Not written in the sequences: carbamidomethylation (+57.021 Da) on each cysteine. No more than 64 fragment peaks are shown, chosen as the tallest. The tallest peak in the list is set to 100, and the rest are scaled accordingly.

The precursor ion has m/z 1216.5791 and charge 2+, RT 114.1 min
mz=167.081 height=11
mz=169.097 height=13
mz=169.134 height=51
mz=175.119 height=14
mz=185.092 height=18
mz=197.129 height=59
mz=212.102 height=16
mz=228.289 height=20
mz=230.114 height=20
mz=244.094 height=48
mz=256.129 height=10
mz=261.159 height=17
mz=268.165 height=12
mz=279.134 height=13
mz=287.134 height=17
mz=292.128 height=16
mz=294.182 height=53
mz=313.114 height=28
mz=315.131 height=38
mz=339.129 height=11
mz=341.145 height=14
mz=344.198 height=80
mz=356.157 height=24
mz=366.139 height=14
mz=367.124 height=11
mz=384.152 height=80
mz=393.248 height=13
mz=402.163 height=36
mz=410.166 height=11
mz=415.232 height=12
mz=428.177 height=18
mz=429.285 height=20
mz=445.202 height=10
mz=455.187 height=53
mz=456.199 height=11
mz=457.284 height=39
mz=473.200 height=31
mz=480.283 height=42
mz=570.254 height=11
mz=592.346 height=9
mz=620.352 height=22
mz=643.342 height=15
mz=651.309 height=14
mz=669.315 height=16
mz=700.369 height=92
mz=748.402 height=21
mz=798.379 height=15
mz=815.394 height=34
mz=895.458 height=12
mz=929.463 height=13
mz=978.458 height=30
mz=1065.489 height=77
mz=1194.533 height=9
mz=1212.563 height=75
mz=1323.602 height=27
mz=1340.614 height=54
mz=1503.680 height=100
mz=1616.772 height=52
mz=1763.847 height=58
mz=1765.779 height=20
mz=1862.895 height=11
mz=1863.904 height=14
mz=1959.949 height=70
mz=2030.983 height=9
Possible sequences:
1. SAAGDAPVFLYQFSYDGYSVFK: firm
PTMs: none | Elemental formula: C116H158N24O34 | Mass error: +2.6 ppm | Share of listed intensity explained: 84% | Cleavages seen: 18 of 21 | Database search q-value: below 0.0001 | Protein match: Carboxylic ester hydrolase (JHE, Q8WSJ5) | Location: 439-460 | Neutral mass: 2431.144 Da | Residues whose order the peaks leave open: S1-A3, F21-K22
Peak labels:
mz=167.081 height=11 assignment=none
mz=169.097 height=13 assignment=internal-AP
mz=169.134 height=51 assignment=internal-PV-CO
mz=175.119 height=14 assignment=none
mz=185.092 height=18 assignment=none
mz=197.129 height=59 assignment=internal-PV
mz=212.102 height=16 assignment=b3-H2O
mz=228.289 height=20 assignment=none
mz=230.114 height=20 assignment=b3
mz=244.094 height=48 assignment=internal-AGD
mz=256.129 height=10 assignment=none
mz=261.159 height=17 assignment=internal-FL
mz=268.165 height=12 assignment=internal-APV
mz=279.134 height=13 assignment=none
mz=287.134 height=17 assignment=b4
mz=292.128 height=16 assignment=internal-YQ
mz=294.182 height=53 assignment=y2
mz=313.114 height=28 assignment=none
mz=315.131 height=38 assignment=internal-AAGD
mz=339.129 height=11 assignment=none
mz=341.145 height=14 assignment=internal-GDAP
mz=344.198 height=80 assignment=internal-PVF
mz=356.157 height=24 assignment=none
mz=366.139 height=14 assignment=none
mz=367.124 height=11 assignment=none
mz=384.152 height=80 assignment=b5-H2O
mz=393.248 height=13 assignment=y3
mz=402.163 height=36 assignment=b5
mz=410.166 height=11 assignment=none
mz=415.232 height=12 assignment=internal-APVF
mz=428.177 height=18 assignment=none
mz=429.285 height=20 assignment=none
mz=445.202 height=10 assignment=a6
mz=455.187 height=53 assignment=b6-H2O
mz=456.199 height=11 assignment=none
mz=457.284 height=39 assignment=internal-PVFL
mz=473.200 height=31 assignment=b6
mz=480.283 height=42 assignment=y4
mz=570.254 height=11 assignment=b7
mz=592.346 height=9 assignment=none
mz=620.352 height=22 assignment=none
mz=643.342 height=15 assignment=y5
mz=651.309 height=14 assignment=b8-H2O
mz=669.315 height=16 assignment=b8
mz=700.369 height=92 assignment=y6
mz=748.402 height=21 assignment=internal-PVFLYQ
mz=798.379 height=15 assignment=b9-H2O
mz=815.394 height=34 assignment=y7
mz=895.458 height=12 assignment=none
mz=929.463 height=13 assignment=b10
mz=978.458 height=30 assignment=y8
mz=1065.489 height=77 assignment=y9
mz=1194.533 height=9 assignment=y10-H2O
mz=1212.563 height=75 assignment=y10
mz=1323.602 height=27 assignment=y11-NH3
mz=1340.614 height=54 assignment=y11
mz=1503.680 height=100 assignment=y12
mz=1616.772 height=52 assignment=y13
mz=1763.847 height=58 assignment=y14
mz=1765.779 height=20 assignment=none
mz=1862.895 height=11 assignment=y15
mz=1863.904 height=14 assignment=y15 iso1
mz=1959.949 height=70 assignment=y16
mz=2030.983 height=9 assignment=y17

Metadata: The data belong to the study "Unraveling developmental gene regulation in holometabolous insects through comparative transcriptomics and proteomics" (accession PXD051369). Organism of origin: Bombyx mori. Recorded for this sample: material: whole animal; time: pupa, day 3 post-pupation; stage: pupa. Proteolysis: trypsin. MS2 spectra: HCD, acquired on Orbitrap Exploris 480.